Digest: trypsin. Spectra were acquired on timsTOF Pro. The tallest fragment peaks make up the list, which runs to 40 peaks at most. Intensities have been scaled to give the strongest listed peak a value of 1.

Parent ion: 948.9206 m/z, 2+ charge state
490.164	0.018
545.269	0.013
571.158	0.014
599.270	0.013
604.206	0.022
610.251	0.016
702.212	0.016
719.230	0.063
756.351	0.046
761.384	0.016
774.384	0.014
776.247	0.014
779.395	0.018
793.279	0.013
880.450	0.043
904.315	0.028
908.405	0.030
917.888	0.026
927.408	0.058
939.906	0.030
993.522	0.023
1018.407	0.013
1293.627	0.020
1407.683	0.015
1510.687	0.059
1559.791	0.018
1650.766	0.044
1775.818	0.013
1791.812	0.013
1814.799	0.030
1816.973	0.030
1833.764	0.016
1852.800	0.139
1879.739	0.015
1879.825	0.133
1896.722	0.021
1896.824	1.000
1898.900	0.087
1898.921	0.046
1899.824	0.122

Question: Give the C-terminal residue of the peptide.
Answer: K (lysine).

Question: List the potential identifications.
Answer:
  MDENNDGQLTQDEFLK (high, 99%)

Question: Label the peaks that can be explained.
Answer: 490.164 -> b4+ | 604.206 -> b5+ | 702.212 -> b6-NH3+ | 719.230 -> b6+ | 761.384 -> y6-H2O+ | 776.247 -> b7+ | 779.395 -> y6+ | 880.450 -> y7+ | 904.315 -> b8+ | 939.906 -> parent-H2O++ | 993.522 -> y8+ | 1293.627 -> y11+ | 1407.683 -> y12+ | 1650.766 -> y14+ | 1896.824 -> parent+

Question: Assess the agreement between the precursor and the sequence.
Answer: The calculated value is m/z 948.9176, and the resulting error is +3.1 ppm.